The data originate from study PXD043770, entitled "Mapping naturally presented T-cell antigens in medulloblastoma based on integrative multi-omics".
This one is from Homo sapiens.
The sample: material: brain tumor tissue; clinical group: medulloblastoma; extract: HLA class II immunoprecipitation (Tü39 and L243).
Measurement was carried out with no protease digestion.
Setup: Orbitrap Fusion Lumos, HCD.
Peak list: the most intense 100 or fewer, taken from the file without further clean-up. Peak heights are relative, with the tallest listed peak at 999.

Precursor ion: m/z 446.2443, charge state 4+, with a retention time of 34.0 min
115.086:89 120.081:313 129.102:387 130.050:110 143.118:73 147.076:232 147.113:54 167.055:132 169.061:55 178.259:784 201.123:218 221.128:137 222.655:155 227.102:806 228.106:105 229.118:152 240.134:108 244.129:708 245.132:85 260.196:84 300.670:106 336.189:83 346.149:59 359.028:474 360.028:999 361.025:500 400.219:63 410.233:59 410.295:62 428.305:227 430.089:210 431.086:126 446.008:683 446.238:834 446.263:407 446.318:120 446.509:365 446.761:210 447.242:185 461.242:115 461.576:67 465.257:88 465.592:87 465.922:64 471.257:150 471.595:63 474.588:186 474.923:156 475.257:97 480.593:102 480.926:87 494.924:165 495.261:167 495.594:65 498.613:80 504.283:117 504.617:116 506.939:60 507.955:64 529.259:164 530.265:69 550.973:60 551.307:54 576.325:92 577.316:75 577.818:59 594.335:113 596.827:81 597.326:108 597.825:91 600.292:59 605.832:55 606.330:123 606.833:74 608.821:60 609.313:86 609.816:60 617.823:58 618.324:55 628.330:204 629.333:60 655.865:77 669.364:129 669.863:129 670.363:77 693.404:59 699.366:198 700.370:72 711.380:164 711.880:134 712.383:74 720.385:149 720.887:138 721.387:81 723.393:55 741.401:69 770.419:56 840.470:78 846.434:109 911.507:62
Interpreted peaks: 227.102 y2-NH3, 244.129 y2, 120.081 imm. F, 147.076 y1, 201.123 a2, 628.330 b6, 699.366 b7, 529.259 b5, 711.380 b13-H2O++, 229.118 b2, 720.385 b13++, 720.887 b13++ iso1, 711.880 b13-H2O++ iso1, 130.050 y1-NH3, 846.434 b8, 597.326 b11-H2O++ iso1, 228.106 y2-NH3 iso1, 480.593 b13+++, 597.825 b11-H2O++ iso2, 480.926 b13+++ iso1, 245.132 y2 iso1, 596.827 b11-H2O++, 721.387 b13++ iso2, 712.383 b13-H2O++ iso2, 700.370 b7 iso1, 530.265 b5 iso1, 400.219 int(KGDV), 629.333 b6 iso1, 605.832 b11++
Assignment: VEKGDVAFVKHQTVPQ (prob. 99%)
Molecular formula: C80H128N22O24
Share of listed intensity explained: 30%
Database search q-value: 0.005
Order not fixed by the main ion series: V1-E2, K3-D5, V9-H11, Q12-T13